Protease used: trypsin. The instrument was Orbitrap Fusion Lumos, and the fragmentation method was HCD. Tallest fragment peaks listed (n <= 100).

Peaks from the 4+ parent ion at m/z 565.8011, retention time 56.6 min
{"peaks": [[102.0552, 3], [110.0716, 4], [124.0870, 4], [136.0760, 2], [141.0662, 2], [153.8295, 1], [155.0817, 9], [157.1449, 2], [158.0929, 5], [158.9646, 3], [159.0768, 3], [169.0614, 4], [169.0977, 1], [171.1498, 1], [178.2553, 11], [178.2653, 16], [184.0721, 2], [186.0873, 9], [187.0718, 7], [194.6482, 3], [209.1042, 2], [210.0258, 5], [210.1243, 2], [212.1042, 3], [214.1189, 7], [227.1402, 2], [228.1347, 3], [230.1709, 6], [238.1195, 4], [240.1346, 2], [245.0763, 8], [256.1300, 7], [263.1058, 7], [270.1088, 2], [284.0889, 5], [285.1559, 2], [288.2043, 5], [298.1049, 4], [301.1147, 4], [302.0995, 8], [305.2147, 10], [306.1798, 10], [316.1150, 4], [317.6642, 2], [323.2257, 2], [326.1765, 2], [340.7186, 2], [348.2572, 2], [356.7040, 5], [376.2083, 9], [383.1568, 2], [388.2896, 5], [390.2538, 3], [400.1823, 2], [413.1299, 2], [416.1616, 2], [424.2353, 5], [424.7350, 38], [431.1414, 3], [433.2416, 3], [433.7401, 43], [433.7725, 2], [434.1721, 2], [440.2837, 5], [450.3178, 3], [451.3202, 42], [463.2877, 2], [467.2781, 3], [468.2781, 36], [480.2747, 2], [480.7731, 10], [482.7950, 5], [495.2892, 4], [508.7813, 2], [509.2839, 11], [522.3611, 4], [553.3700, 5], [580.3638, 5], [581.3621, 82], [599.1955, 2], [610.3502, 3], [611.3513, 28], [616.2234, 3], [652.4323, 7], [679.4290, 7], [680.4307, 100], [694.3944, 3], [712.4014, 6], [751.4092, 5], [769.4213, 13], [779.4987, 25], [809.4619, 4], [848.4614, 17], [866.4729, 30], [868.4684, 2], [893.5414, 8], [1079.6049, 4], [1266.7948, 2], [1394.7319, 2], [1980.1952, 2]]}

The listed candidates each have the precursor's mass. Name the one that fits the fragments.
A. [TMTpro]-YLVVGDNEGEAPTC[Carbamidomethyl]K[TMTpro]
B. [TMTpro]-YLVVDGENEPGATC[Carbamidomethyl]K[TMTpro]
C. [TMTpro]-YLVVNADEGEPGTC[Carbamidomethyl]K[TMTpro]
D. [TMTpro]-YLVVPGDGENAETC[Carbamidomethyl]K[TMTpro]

C fits best.

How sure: 0.99
Peak assignments: 451.3202 -> y1; 611.3513 -> y2; 306.1798 -> y2++; 712.4014 -> y3; 356.7040 -> y3++; 769.4213 -> y4; 866.4729 -> y5; 433.7401 -> y5++; 468.2781 -> b1; 581.3621 -> b2; 680.4307 -> b3; 779.4987 -> b4; 893.5414 -> b5; 1079.6049 -> b7; 694.3944 -> y3-H2O; 751.4092 -> y4-H2O; 376.2083 -> y4-H2O++; 848.4614 -> y5-H2O; 424.7350 -> y5-H2O++; 440.2837 -> a1; 553.3700 -> a2; 652.4323 -> a3; 141.0662 -> internal GT-H2O; 155.0817 -> internal PG; 158.0929 -> internal NA-CO; 159.0768 -> internal GT; 186.0873 -> internal NA; 187.0718 -> internal AD; 214.1189 -> internal VN; 238.1195 -> internal PGT-H2O; 245.0763 -> internal DE; 256.1300 -> internal PGT; 284.0889 -> internal DEG-H2O; 285.1559 -> internal VNA; 298.1049 -> internal ADE-H2O; 301.1147 -> internal NAD; 302.0995 -> internal DEG; 316.1150 -> internal ADE; 400.1823 -> internal VNAD; 416.1616 -> internal PGTC[Carbamidomethyl]; 431.1414 -> internal DEGE; 102.0552 -> imm. E; 136.0760 -> imm. Y; 305.2147 -> cleaved tag